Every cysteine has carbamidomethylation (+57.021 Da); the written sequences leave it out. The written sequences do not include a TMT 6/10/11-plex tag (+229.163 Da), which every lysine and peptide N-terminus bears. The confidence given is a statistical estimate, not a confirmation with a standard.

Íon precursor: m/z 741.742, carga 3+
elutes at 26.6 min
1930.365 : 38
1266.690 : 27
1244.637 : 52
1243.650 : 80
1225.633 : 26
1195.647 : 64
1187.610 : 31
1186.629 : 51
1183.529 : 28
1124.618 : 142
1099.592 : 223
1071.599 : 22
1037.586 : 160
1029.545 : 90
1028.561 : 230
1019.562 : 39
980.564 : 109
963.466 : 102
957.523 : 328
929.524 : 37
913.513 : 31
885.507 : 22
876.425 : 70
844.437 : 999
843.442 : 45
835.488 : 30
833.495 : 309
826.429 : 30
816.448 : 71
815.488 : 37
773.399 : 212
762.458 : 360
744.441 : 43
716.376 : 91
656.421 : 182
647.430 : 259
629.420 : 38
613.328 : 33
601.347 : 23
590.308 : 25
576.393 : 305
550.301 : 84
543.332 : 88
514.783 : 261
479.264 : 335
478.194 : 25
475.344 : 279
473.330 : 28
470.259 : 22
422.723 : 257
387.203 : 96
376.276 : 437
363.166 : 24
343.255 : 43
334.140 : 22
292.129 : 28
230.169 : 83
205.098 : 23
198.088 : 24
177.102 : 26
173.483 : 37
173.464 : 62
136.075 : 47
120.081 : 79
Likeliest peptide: ISGGGDGALAASGFADATVK (secure)
Modified residues: only the fixed ones
Chemical formula: C91[13C]8H161N23[15N]2O32
Calculated mass: 2222.1949 Da
Matched intensity: 71%
Bond coverage: 16 of 19
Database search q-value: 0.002
Peak annotations:
376.276  y1
475.344  y2
576.393  y3
647.430  y4
762.458  y5
833.495  y6
980.564  y7
1037.586  y8
1124.618  y9
1195.647  y10
1266.690  y11
343.255  b1
601.347  b5
716.376  b6
773.399  b7
844.437  b8
957.523  b9
1028.561  b10
1099.592  b11
1186.629  b12
1243.650  b13
629.420  y4-H2O
744.441  y5-H2O
815.488  y6-H2O
826.429  b8-H2O
1225.633  b13-H2O
816.448  a8
929.524  a9
1071.599  a11
177.102  int(GF-CO)
205.098  int(GF)
292.129  int(SGF)
334.140  int(FAD)
363.166  int(ASGF)
120.081  immonium F
230.169  intact tag

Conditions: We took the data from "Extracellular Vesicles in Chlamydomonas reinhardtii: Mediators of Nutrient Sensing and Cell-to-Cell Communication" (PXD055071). Source organism: Chlamydomonas reinhardtii. Cells grown in TAP or nitrogen-free TAP under continuous light at 25 °C; extracellular vesicles isolated from culture medium and proteins analysed by LC-MS/MS on an Orbitrap Fusion. The protein sample was treated with trypsin for digestion. Setup: Orbitrap Fusion, HCD.